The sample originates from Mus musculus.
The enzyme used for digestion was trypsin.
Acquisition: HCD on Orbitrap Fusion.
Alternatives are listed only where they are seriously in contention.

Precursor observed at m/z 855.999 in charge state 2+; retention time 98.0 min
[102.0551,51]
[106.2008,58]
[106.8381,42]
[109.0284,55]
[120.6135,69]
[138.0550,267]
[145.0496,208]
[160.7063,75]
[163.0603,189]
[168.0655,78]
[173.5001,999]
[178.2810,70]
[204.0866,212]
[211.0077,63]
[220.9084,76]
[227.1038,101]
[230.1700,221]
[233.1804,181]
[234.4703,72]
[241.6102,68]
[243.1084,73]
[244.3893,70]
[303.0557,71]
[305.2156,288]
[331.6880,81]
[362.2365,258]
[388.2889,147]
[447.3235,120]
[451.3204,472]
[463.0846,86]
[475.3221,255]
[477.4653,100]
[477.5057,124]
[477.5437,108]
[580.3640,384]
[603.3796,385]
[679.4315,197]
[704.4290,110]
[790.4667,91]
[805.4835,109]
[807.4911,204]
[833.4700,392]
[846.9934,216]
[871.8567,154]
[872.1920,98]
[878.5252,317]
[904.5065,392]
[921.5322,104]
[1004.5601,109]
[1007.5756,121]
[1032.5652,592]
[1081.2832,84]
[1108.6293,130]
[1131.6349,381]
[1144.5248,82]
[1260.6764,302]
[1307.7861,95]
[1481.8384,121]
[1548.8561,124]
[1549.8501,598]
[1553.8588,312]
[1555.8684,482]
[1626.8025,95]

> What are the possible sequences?
[TMTpro]-GLQTEAQVEK[TMTpro]
Certainty: 0.99
Lower-ranked matches: none in contention

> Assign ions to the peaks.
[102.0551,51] [immonium E]
[106.2008,58] [unassigned]
[106.8381,42] [unassigned]
[109.0284,55] [unassigned]
[120.6135,69] [unassigned]
[138.0550,267] [unassigned]
[145.0496,208] [unassigned]
[160.7063,75] [unassigned]
[163.0603,189] [unassigned]
[168.0655,78] [unassigned]
[173.5001,999] [unassigned]
[178.2810,70] [unassigned]
[204.0866,212] [unassigned]
[211.0077,63] [unassigned]
[220.9084,76] [unassigned]
[227.1038,101] [unassigned]
[230.1700,221] [unassigned]
[233.1804,181] [unassigned]
[234.4703,72] [unassigned]
[241.6102,68] [unassigned]
[243.1084,73] [unassigned]
[244.3893,70] [unassigned]
[303.0557,71] [unassigned]
[305.2156,288] [cleaved tag]
[331.6880,81] [unassigned]
[362.2365,258] [b1]
[388.2889,147] [unassigned]
[447.3235,120] [a2]
[451.3204,472] [y1]
[463.0846,86] [unassigned]
[475.3221,255] [b2]
[477.4653,100] [unassigned]
[477.5057,124] [unassigned]
[477.5437,108] [unassigned]
[580.3640,384] [y2]
[603.3796,385] [b3]
[679.4315,197] [y3]
[704.4290,110] [b4]
[790.4667,91] [y4-NH3]
[805.4835,109] [unassigned]
[807.4911,204] [y4]
[833.4700,392] [b5]
[846.9934,216] [precursor-H2O²⁺]
[871.8567,154] [unassigned]
[872.1920,98] [unassigned]
[878.5252,317] [y5]
[904.5065,392] [b6]
[921.5322,104] [unassigned]
[1004.5601,109] [unassigned]
[1007.5756,121] [y6]
[1032.5652,592] [b7]
[1081.2832,84] [unassigned]
[1108.6293,130] [unassigned]
[1131.6349,381] [b8]
[1144.5248,82] [unassigned]
[1260.6764,302] [b9]
[1307.7861,95] [unassigned]
[1481.8384,121] [unassigned]
[1548.8561,124] [unassigned]
[1549.8501,598] [unassigned]
[1553.8588,312] [unassigned]
[1555.8684,482] [unassigned]
[1626.8025,95] [unassigned]